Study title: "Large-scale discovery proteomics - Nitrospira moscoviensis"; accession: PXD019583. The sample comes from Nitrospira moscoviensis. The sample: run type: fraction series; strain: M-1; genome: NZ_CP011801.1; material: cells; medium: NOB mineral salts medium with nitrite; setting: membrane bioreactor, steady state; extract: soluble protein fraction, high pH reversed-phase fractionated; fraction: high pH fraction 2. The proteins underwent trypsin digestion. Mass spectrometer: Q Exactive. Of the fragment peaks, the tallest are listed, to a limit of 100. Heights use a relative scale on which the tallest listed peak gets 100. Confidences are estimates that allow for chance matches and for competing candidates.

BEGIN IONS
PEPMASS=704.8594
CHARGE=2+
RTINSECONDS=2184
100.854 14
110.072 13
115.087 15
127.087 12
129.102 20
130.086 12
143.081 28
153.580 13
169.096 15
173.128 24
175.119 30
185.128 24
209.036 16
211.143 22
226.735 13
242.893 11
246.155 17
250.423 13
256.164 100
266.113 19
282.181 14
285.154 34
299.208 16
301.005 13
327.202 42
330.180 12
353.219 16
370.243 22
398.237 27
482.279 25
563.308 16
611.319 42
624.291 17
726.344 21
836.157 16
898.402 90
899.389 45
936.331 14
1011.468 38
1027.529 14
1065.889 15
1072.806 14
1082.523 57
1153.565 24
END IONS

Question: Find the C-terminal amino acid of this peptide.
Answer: R (arginine).

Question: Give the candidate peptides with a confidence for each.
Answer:
1. AALAALGDDEHVAR	secure, 99%

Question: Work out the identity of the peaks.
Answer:
m/z 175.12: y1
m/z 246.16: y2
m/z 482.28: y4
m/z 611.32: y5
m/z 726.34: y6
m/z 898.40: y8
m/z 1011.47: y9
m/z 1082.52: y10
m/z 1153.57: y11
m/z 143.08: b2
m/z 256.16: b3
m/z 327.20: b4
m/z 398.24: b5
m/z 115.09: a2
m/z 299.21: a4
m/z 370.24: a5
m/z 185.13: int(AL)
m/z 110.07: immonium H

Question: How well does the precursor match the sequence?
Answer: By calculation the m/z is 704.8626, which means an error of -4.5 ppm.

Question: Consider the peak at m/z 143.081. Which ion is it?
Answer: The ion b2 gives the peak at m/z 143.081; it corresponds to the first 2 residues (AA), charge 1+.